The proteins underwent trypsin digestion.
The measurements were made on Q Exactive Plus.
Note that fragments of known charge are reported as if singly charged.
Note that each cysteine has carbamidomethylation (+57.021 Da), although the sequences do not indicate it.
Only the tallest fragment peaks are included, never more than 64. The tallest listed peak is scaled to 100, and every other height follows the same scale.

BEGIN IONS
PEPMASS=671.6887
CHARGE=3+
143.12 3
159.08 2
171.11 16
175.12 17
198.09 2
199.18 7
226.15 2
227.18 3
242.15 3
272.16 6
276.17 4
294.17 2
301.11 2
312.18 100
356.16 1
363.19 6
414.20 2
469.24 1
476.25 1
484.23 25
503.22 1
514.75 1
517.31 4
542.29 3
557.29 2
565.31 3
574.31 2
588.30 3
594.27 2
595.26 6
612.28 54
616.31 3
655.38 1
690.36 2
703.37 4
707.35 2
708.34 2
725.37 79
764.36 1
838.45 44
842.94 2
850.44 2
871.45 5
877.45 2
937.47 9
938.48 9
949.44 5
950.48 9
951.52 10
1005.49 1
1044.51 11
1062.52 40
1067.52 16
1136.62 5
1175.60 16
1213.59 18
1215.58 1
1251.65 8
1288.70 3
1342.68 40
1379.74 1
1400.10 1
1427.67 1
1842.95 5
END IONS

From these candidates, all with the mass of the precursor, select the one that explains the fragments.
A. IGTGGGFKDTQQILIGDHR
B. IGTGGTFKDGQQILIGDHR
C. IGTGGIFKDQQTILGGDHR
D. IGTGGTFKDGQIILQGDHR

(D)

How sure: 99%
Peaks accounted for:
143.12 → a2
159.08 → int(GT)
171.11 → b2
175.12 → y1
199.18 → int(II-CO)
227.18 → int(II)
242.15 → int(QI)
272.16 → b3
276.17 → int(FK)
294.17 → y2-H2O
301.11 → int(DGQ)
312.18 → y2
363.19 → y6^2
414.20 → int(DGQI)
469.24 → b6-H2O
484.23 → y4
588.30 → b12^2
594.27 → y5-H2O
595.26 → y5-NH3
612.28 → y5
616.31 → b7-H2O
707.35 → y6-H2O
708.34 → y6-NH3
725.37 → y6
838.45 → y7
842.94 → y15^2
871.45 → y16^2
877.45 → b9
950.48 → y18^2
1044.51 → b11-H2O
1062.52 → b11
1136.62 → y10
1175.60 → b12
1251.65 → y11
1288.70 → b13
1379.74 → y12
1842.95 → y17